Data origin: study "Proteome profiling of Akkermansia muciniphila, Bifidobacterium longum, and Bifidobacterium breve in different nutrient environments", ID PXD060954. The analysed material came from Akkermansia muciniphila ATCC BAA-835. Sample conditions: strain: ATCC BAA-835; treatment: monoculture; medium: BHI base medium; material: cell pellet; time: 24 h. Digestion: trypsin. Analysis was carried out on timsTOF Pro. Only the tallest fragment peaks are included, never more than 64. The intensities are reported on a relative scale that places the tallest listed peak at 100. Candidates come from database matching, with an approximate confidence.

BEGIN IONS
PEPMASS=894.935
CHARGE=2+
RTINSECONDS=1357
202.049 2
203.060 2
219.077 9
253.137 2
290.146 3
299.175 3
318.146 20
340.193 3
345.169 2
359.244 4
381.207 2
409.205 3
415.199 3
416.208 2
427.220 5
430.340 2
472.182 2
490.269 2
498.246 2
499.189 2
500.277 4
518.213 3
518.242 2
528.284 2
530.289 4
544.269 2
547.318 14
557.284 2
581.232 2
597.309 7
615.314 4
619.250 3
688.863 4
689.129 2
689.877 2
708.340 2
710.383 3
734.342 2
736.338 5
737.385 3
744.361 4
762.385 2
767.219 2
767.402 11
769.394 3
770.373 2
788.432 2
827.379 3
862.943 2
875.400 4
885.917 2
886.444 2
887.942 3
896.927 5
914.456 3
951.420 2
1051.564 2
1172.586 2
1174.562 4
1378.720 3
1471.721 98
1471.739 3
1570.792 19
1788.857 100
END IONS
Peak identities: 359.244 is y3, 547.318 is y5, 710.383 is y6, 767.402 is y7, 914.456 is y8, 1174.562 is y10, 1471.721 is y13, 1570.792 is y14, 219.077 is b2, 318.146 is b3, 415.199 is b4, 528.284 is b5, 615.314 is b6, 744.361 is b7, 875.400 is b8, 530.289 is y5-17, 597.309 is b6-18, 885.917 is precursor-18^2+, 1788.857 is precursor, 427.220 is PLSE internal
Top hit: AM(ox)VPLSEMFGYSTAIR (confidence 0.99)
Modified residues: oxidation on M2; Chemical formula: C79H125N19O24S2; Theoretical neutral mass: 1787.8586 Da; Cleavages seen: 11 of 15; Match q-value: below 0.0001; Observed mass: 1787.855 Da; Stretches of unproven order: A1-M2, S12-T13, A14-R16